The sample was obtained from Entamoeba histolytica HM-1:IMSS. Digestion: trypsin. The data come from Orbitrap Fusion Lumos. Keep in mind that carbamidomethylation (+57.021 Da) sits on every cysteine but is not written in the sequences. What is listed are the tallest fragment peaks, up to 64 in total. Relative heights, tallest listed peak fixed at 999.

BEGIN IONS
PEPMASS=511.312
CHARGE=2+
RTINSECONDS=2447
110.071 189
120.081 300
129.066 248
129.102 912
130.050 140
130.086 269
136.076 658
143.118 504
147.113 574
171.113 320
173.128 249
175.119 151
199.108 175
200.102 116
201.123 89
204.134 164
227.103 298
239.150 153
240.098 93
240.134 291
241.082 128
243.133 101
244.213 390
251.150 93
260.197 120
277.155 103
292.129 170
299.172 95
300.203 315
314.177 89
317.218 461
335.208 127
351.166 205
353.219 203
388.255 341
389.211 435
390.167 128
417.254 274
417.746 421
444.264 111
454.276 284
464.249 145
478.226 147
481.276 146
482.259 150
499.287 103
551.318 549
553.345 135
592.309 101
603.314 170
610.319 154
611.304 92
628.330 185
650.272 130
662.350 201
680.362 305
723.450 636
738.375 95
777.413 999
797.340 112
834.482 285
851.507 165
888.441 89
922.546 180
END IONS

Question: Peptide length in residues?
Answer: 10 amino acid residues.

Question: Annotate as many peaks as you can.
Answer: 147.113 = y1 +K; 204.134 = y2 +G; 317.218 = y3 +L; 454.276 = y4 +H; 553.345 = y5 +V; 723.450 = y7 +GL; 851.507 = y8 +Q; 922.546 = y9 +A; 171.113 = b2 +VA; 299.172 = b3 +Q; 129.102 = y1-H2O; 130.086 = y1-NH3; 834.482 = y8-NH3; 417.746 = y8-NH3^2; 551.318 = b6-NH3; 143.118 = a2; 110.071 = immonium H

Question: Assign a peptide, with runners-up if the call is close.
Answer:
1. VAQGLVHLGK (prob. 99%)
Probably mixed in: QKLEEQPEYAGLK, charge 3, m/z 511.60; its peaks: 260.197 = y2; 388.255 = y4; 499.287 = b4; 628.330 = b5; 680.362 = y6; 777.413 = y7